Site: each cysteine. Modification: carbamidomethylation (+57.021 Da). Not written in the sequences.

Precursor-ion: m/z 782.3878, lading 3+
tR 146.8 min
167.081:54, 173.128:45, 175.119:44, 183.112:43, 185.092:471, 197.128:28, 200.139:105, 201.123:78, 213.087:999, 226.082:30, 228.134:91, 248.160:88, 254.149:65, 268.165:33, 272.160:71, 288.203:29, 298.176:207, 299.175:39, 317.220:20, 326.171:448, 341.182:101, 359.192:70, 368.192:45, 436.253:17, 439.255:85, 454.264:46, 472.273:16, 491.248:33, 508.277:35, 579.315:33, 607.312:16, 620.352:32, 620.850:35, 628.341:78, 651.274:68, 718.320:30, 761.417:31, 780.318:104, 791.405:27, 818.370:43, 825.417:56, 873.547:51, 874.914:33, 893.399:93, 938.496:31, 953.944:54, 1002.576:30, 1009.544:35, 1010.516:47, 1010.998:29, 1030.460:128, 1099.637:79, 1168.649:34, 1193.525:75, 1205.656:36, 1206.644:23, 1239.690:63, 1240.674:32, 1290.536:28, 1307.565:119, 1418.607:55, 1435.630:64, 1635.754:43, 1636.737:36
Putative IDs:
1) [Delta:H(2)C(2)]-DALLSALSIQNYHLECNETK, strong, 90%
PTMs: an acetaldehyde adduct on the N-terminus; Monoisotopic mass: 2344.1369 Da; From protein: Spectrin beta chain, non-erythrocytic 1 (Sptbn1, Q62261); Location: 949-968; Measured neutral mass: 2344.142 Da; Stretches of unproven order: D1-A2, S5-A6, S8-I9, N17-E18, T19-K20
Annotated peaks: y(2) +TK = 248.16 | y(4) +NE = 491.25 | y(5) +C = 651.27 | y(6) +E = 780.32 | y(7) +L = 893.40 | y(8) +H = 1030.46 | y(9) +Y = 1193.53 | y(10) +N = 1307.57 | y(11) +Q = 1435.63 | y(11) 2+ = 718.32 | y(13) +SI = 1635.75 | y(13) 2+ = 818.37 | y(14) 2+ +L = 874.91 | y(16) 2+ +SA = 953.94 | b(2) +[Delta:H(2)C(2)]-DA = 213.09 | b(3) +L = 326.17 | b(4) +L = 439.26 | y(3)-H2O = 359.19 | y(10)-NH3 = 1290.54 | y(11)-NH3 = 1418.61 | b(5)-H2O = 508.28 | b(6)-H2O = 579.32 | a(2) = 185.09 | a(3) = 298.18 | int(LS-CO) = 173.13 | int(LS-H2O) = 183.11 | int(LS) = 201.12 | int(LSA-H2O) = 254.15 | int(LSA) = 272.16

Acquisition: In terms of species, the sample is from Mus musculus. Sample details: material: whole brain lysate immunoprecipitate; treatment: control IgG IP; extract: gel plug in-gel tryptic digest. Digestion enzyme: trypsin. Instrument for these spectra: Q Exactive Plus.